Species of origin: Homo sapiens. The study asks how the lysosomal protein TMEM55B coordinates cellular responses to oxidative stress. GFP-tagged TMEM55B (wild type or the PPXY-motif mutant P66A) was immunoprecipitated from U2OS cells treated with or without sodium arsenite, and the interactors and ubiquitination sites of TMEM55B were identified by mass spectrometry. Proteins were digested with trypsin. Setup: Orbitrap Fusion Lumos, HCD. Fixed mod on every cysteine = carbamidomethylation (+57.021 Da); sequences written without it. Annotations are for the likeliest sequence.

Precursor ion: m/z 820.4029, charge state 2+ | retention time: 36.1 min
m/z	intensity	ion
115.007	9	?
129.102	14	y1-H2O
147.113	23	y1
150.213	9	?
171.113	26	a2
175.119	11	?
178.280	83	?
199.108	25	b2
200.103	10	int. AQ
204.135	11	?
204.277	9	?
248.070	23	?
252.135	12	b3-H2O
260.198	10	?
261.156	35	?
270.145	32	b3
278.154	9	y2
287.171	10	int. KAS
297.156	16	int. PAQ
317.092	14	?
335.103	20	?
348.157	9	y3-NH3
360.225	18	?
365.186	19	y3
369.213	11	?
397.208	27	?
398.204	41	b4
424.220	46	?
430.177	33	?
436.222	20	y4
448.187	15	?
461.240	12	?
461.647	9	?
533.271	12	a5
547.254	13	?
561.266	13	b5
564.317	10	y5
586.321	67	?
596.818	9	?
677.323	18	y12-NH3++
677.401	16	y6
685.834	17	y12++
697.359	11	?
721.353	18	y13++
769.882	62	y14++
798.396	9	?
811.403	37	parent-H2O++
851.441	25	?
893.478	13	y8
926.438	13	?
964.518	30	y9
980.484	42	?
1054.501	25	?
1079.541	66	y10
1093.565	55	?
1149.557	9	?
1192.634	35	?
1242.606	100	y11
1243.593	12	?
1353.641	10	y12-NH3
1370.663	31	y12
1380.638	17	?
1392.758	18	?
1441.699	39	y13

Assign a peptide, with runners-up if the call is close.
TPAQYDASELKASMK [very strong, 99%]

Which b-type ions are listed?
b2, b3, b4 and b5.

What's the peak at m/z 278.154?
That peak, m/z 278.154, is y2: the last 2 residues (MK), charge 1+.